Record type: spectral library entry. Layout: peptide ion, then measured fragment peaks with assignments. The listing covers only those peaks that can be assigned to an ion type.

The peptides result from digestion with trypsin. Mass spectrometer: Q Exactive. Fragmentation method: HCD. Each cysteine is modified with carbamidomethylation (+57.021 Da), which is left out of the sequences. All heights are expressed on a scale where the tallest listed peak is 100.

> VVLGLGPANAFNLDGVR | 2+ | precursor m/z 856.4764
120.081 15 imm F
143.118 5 LG-CO internal
155.082 3 GP internal
169.097 3 PA internal
171.113 6 LG internal
171.149 23 a2
175.119 16 y1
185.165 3 VL-CO internal
199.144 34 b2
213.160 4 VL internal
219.113 3 AF internal
226.119 8 GPA internal
228.134 4 NL internal
270.181 19 VLG internal
284.197 8 LGL internal
312.228 6 b3
331.209 35 y3
341.218 4 LGLG internal
341.256 8 a4
369.250 34 b4
383.266 17 VLGL internal
400.182 5 NLDG internal
446.237 9 y4
454.339 13 a5
482.333 8 b5
511.362 9 a6
521.344 3 b6-H2O
539.357 5 b6
559.325 6 y5
578.793 4 y11-NH3++
587.305 19 y11++
607.305 5 y12-NH3++
615.815 22 y12++
672.361 7 y13++
673.363 14 y6
700.869 7 y14++
748.409 4 y15-H2O++
757.410 15 y15++
820.432 26 y7
847.479 7 parent-H2O++
891.469 20 y8
1005.512 20 y9
1076.550 8 y10
1156.582 4 y11-NH3
1173.602 72 y11
1230.623 100 y12
1343.705 11 y13
1400.728 23 y14
1513.810 10 y15
How sure: 99%